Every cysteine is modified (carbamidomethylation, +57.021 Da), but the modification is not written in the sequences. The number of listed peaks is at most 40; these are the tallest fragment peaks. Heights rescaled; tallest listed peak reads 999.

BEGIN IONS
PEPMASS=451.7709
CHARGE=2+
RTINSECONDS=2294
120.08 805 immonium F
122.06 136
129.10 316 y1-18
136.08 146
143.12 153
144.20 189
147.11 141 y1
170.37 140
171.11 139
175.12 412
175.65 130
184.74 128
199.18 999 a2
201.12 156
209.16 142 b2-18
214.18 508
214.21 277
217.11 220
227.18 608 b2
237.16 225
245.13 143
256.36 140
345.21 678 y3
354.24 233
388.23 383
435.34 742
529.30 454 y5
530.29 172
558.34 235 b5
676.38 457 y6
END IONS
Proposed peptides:
  LLFPSPTK 99%
Molecular formula: C44H71N9O11; Theoretical neutral mass: 901.5273 Da; Share of listed intensity explained: 50%; Cleavages seen: 4 of 7; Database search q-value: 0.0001; Measured neutral mass: 901.527 Da; Order taken from the database: P4-S5, P6-T7

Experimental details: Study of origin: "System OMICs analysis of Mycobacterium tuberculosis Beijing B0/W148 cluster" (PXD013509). Biological source: Mycobacterium tuberculosis. Cells grown statically in Middlebrook 7H9 with OADC, bead-beating lysis, SDS/DTT, 1D SDS-PAGE, in-gel trypsin digestion (fractionated or total load), C18 cleanup; nano-LC C18 with Q Exactive HF, data-dependent top-25 HCD. Experimental condition: material: cells; medium: Middlebrook 7H9 with OADC; extract: whole-cell lysate, in-gel trypsin digest. Digestion enzyme: trypsin.